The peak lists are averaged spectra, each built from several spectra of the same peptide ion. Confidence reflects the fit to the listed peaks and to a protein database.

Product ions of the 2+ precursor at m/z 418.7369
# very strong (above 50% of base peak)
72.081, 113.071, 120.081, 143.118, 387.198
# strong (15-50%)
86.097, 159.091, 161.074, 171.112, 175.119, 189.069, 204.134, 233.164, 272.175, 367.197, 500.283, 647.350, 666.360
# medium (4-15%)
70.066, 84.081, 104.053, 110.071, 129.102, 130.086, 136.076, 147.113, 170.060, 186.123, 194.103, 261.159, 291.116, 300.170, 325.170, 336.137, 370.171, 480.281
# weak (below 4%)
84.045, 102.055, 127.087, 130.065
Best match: AVWIYGK
Posterior probability: 99%
PTMs: none | Cleavages seen: 5 of 6 | Organism: Escherichia coli | Order not fixed by the main ion series: A1-V2
Identified fragments: 147.11 y1+ | 204.13 y2+ | 367.20 y3+ | 480.28 y4+ | 666.36 y5+ | 171.11 b2+ | 129.10 y1-H2O+ | 130.09 y1-NH3+ | 186.12 y2-H2O+ | 325.17 y5-NH3++ | 143.12 a2+ | 272.18 int WI-CO | 300.17 int WI | 72.08 Imm-V | 84.08 Imm-K-NH3 | 86.10 Imm-L/I | 136.08 Imm-Y | 159.09 Imm-W

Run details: organism=Escherichia coli. Fragmented by HCD.